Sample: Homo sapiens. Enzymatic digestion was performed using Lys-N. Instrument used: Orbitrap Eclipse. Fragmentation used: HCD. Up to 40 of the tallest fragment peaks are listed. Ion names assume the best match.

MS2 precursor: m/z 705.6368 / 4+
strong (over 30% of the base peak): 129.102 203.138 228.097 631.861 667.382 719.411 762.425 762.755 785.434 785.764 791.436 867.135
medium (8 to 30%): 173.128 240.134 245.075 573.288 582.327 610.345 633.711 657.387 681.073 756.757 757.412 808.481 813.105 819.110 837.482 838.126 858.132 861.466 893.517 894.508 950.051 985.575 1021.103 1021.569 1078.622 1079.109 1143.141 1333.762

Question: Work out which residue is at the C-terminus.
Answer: The residue is alanine (A).

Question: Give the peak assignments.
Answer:
ion	m/z
y2	203.138
b5	573.288
b7	757.412
b10++	582.327
b11++	631.861
b12	1333.762
b12++	667.382
b15++	808.481
b17++	893.517
b18++	950.051
b18+++	633.711
b19++	985.575
b19+++	657.387
b20++	1021.103
b20+++	681.073
b21++	1078.622
b21+++	719.411
b22++	1143.141
b22+++	762.425
b23+++	791.436
b2-H2O	240.134
int. DE	245.075
b22+++ iso1	762.755

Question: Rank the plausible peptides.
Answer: KELSDIAHRIVAPGKGILAADESTGSIA (prob. 0.99)

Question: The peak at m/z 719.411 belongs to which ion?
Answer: The ion at m/z 719.411 is b21+++, corresponding to the first 21 residues (KELSDIAHRIVAPGKGILAAD), charge 3+.

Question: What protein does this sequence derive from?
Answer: Fructose-bisphosphate aldolase A (ALDOA, P04075), residues 14 to 41.